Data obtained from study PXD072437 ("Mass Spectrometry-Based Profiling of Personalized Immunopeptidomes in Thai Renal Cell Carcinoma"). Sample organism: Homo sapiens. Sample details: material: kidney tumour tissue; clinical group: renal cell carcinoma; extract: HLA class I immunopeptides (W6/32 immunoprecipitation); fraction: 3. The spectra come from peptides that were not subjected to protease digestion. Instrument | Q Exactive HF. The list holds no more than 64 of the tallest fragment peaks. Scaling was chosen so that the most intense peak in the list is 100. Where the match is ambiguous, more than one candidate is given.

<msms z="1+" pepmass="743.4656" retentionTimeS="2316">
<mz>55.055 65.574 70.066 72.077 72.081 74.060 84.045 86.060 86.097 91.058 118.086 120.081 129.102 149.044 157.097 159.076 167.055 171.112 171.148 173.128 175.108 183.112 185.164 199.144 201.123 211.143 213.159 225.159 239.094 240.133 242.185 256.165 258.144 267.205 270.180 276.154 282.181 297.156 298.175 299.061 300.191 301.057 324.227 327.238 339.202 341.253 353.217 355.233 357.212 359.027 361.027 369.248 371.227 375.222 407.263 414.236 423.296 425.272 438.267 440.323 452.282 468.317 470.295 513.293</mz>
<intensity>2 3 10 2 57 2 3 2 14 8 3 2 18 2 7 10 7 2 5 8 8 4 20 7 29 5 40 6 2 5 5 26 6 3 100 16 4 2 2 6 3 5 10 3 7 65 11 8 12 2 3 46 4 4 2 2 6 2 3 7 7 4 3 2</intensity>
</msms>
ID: VLGVVTGV
Probability: 0.70
Alternatives: VGIVVGTV - 0.20
Precursor neutral mass: 742.458 Da
Fragment matches for the leading candidate: Imm-V 72.081, Imm-T 74.060, Imm-L/I 86.097, y1 118.086, y2-H2O 157.097, internal TG 159.076, internal LG 171.112, internal VV-CO 171.148, internal VT-CO 173.128, y2 175.108, internal VT-H2O 183.112, a2 185.164, internal VV 199.144, internal VT 201.123, b2 213.159, a3 242.185, internal GVV 256.165, y3-H2O 258.144, b3 270.180, y3 276.154, internal VVT-H2O 282.181, internal VVT 300.191, a4 341.253, y4-H2O 357.212, b4 369.248, y4 375.222, a5 440.323, b5 468.317